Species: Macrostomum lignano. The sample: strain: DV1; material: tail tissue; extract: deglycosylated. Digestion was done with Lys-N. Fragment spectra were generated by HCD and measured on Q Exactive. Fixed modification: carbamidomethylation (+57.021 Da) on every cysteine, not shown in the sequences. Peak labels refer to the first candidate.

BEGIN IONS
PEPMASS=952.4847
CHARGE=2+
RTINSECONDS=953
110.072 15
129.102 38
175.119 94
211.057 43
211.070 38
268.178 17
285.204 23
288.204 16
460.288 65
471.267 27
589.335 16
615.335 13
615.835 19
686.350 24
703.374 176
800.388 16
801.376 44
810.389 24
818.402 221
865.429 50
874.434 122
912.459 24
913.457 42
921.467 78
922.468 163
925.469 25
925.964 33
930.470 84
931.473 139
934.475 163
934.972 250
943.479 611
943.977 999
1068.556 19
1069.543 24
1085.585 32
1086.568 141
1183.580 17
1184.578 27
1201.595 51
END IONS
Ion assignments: y1 = 175.119, y2 = 288.204, y4 = 460.288, y5 = 589.335, y6 = 703.374, y7 = 818.402, y15++ = 810.389, b2 = 285.204, b4 = 471.267, b10 = 1086.568, b11 = 1201.595, b16++ = 865.429, y6-NH3 = 686.350, y7-H2O = 800.388, y7-NH3 = 801.376, b2-NH3 = 268.178, b10-H2O = 1068.556, b10-NH3 = 1069.543, b11-H2O = 1183.580, b11-NH3 = 1184.578, p-H2O++ = 943.479, p-NH3++ = 943.977
First choice: KRGETSGRVDDNEATIR
Chance of being right: 99%
Other possibilities: none
Modifications: none; Monoisotopic mass: 1902.9508 Da; Error: +2.1 ppm; Share of listed intensity explained: 67%; Cleavages seen: 8 of 16; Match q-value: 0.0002; Measured neutral mass: 1902.955 Da